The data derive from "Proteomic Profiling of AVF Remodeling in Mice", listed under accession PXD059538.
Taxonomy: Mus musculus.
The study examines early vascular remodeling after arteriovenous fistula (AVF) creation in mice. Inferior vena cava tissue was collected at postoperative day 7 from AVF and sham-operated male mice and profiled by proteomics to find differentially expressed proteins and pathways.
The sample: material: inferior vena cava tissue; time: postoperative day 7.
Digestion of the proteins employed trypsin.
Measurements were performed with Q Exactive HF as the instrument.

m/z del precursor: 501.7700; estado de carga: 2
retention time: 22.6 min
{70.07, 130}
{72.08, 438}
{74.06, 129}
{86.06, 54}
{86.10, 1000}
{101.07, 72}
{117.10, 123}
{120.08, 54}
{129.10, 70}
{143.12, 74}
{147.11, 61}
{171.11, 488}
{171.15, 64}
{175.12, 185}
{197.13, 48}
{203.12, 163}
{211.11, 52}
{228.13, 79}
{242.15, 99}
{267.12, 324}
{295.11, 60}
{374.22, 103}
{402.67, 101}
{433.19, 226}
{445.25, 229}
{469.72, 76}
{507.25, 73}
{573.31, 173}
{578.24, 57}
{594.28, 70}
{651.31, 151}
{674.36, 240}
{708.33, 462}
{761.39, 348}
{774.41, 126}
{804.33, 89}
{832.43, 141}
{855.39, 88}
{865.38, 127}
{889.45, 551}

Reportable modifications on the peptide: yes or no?
No, none to report.

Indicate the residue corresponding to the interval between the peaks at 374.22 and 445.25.
The residue mass of alanine (A) is 71.04, which matches the gap of 71.03.

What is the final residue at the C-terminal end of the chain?
The residue is arginine (R).

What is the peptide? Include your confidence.
IGASTQAAQR 99%

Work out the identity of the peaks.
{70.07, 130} ?
{72.08, 438} ?
{74.06, 129} immonium T
{86.06, 54} ?
{86.10, 1000} immonium L/I
{101.07, 72} immonium Q
{117.10, 123} ?
{120.08, 54} ?
{129.10, 70} ?
{143.12, 74} a2
{147.11, 61} ?
{171.11, 488} b2
{171.15, 64} ?
{175.12, 185} y1
{197.13, 48} ?
{203.12, 163} ?
{211.11, 52} ?
{228.13, 79} ?
{242.15, 99} b3
{267.12, 324} ?
{295.11, 60} ?
{374.22, 103} y3
{402.67, 101} ?
{433.19, 226} ?
{445.25, 229} y4
{469.72, 76} ?
{507.25, 73} ?
{573.31, 173} y5
{578.24, 57} ?
{594.28, 70} ?
{651.31, 151} ?
{674.36, 240} y6
{708.33, 462} ?
{761.39, 348} y7
{774.41, 126} ?
{804.33, 89} ?
{832.43, 141} y8
{855.39, 88} ?
{865.38, 127} ?
{889.45, 551} y9
Probable co-eluting peptide: M(+15.99)FGGSGTSSR (2+), giving 295.11 -> b2, 507.25 -> y5, 651.31 -> y7, 708.33 -> y8, 855.39 -> y9